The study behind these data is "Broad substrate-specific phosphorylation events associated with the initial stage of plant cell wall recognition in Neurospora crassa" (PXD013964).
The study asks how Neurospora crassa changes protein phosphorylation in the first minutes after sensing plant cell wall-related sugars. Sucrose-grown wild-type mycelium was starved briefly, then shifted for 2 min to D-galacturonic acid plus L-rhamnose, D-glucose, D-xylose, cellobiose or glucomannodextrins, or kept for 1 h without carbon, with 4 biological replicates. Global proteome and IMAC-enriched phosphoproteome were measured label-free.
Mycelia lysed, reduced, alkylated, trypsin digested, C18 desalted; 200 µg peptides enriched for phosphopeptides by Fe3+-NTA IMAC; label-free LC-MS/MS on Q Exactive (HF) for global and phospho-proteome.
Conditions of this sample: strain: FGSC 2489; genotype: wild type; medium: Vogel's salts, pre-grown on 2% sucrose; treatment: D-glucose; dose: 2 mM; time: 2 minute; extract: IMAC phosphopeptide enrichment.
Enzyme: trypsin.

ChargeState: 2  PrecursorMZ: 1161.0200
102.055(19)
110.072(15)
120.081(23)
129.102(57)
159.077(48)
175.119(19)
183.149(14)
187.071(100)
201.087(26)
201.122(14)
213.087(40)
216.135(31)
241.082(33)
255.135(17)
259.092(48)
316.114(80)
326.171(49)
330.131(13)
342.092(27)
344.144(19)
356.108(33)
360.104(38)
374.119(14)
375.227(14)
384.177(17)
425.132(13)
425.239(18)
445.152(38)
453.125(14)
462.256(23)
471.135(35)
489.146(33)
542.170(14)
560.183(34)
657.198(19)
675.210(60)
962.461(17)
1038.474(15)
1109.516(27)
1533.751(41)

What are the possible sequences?
DAEEDDIPDLVAGENFESKVE (near certain)

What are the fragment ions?
y3 (375.227); y4 (462.256); y9 (1038.474); y10 (1109.516); y14 (1533.751); b2 (187.071); b3 (316.114); b4 (445.152); b5 (560.183); b6 (675.210); b5-H2O (542.170); b6-H2O (657.198); a2 (159.077); AE internal (201.087); PD internal (213.087); SK internal (216.135); EE-H2O internal (241.082); EE internal (259.092); DIP internal (326.171); AEE internal (330.131); EDD-H2O internal (342.092); DDI internal (344.144); EED-H2O internal (356.108); EDD internal (360.104); EED internal (374.119); PDLV internal (425.239); EEDD internal (489.146); imm(E) (102.055); imm(F) (120.081)